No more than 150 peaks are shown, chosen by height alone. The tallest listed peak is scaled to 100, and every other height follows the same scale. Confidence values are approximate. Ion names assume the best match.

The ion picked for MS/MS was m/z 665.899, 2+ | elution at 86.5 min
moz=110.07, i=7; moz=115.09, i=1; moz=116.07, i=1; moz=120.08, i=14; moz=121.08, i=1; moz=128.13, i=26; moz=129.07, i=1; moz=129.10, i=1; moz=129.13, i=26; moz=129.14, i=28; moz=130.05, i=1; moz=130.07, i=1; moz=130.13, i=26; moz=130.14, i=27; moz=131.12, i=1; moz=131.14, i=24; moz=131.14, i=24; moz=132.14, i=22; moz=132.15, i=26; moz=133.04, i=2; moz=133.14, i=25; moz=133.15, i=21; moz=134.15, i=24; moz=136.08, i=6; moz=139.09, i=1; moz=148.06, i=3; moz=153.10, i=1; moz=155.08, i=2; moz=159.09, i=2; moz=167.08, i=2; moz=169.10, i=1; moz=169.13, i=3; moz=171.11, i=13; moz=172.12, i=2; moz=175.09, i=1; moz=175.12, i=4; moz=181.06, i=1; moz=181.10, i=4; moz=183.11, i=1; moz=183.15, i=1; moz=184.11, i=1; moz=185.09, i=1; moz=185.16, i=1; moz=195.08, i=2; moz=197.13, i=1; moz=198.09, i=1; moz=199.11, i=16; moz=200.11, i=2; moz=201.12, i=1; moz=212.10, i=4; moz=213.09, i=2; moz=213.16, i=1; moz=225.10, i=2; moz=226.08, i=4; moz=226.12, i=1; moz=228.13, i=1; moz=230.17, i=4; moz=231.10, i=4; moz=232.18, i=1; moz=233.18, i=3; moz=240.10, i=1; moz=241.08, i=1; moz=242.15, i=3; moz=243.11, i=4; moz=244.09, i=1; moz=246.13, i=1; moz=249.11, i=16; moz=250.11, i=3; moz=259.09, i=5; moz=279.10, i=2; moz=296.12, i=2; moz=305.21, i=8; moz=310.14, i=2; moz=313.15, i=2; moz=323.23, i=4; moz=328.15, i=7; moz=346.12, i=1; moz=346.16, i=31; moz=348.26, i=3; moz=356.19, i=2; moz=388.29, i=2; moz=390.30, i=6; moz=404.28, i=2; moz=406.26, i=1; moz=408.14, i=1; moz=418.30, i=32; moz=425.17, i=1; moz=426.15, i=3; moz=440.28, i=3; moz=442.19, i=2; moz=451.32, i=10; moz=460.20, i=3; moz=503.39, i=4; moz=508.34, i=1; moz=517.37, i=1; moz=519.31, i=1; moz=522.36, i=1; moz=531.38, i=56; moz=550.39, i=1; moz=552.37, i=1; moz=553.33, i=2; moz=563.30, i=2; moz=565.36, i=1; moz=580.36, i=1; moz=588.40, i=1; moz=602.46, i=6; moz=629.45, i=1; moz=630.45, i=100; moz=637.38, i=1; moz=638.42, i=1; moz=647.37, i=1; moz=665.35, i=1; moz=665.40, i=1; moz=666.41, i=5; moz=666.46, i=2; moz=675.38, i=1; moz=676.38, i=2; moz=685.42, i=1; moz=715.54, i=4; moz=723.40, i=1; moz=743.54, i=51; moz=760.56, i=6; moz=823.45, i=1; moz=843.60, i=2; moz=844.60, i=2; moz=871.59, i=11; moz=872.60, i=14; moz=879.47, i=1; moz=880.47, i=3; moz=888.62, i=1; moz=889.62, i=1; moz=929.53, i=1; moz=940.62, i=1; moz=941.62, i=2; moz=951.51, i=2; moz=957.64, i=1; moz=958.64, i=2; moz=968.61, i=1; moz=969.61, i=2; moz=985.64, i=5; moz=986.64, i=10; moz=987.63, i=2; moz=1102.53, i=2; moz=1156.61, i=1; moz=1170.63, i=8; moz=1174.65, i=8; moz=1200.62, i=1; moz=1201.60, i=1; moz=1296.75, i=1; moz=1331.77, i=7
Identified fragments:
| m/z | ion |
|---|---|
| 630.45 | b3 |
| 531.38 | b2 |
| 743.54 | b4 |
| 418.30 | b1 |
| 346.16 | y3 |
| 129.14 | reporter ion |
| 130.14 | reporter ion |
| 128.13 | reporter ion |
| 129.13 | reporter ion |
| 130.13 | reporter ion |
| 132.15 | reporter ion |
| 133.14 | reporter ion |
| 134.15 | reporter ion |
| 131.14 | reporter ion |
| 131.14 | reporter ion |
| 132.14 | reporter ion |
| 133.15 | reporter ion |
| 199.11 | int PT |
| 249.11 | y2 |
| 171.11 | int PT-CO |
| 871.59 | b5 |
| 305.21 | whole tag |
| 328.15 | y3-H2O |
| 390.30 | a1 |
| 602.46 | a3 |
| 985.64 | b6 |
| 243.11 | int QN |
| 503.39 | a2 |
| 212.10 | int NP |
| 231.10 | y2-H2O |
| 715.54 | a4 |
| 181.10 | int PT-H2O |
| 242.15 | int IQ |
| 460.20 | y4 |
| 250.11 | y2 M+1 |
| 148.06 | y1 |
| 200.11 | int PT M+1 |
| 442.19 | y4-H2O |
| 172.12 | int PT-CO M+1 |
| 356.19 | int IQN |
| 843.60 | a5 |
| 313.15 | int NPT |
| 130.05 | y1-H2O |
| 185.16 | int IV-CO |
| 957.64 | a6 |
| 184.11 | int NP-CO |
| 213.16 | int IV |
| 968.61 | b6-NH3 |
Candidate peptides:
- (tmtpro)-LIVIQNPTE | 99%
Mods: a TMTpro tag on the N-terminus
Intensity explained: 75%
Cleavages seen: 8 of 8
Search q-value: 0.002
Stretches of unproven order: none

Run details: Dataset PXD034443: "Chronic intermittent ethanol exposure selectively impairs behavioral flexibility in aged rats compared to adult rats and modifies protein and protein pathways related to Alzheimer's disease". The biological source of the sample is Rattus norvegicus. Recorded for this sample: material: hippocampus; time: aged (70 weeks old at start); tmt mix: ethanol gavage and water gavage rats; fraction: 8. The enzyme used for digestion was trypsin. The mass spectrometer was Q Exactive HF.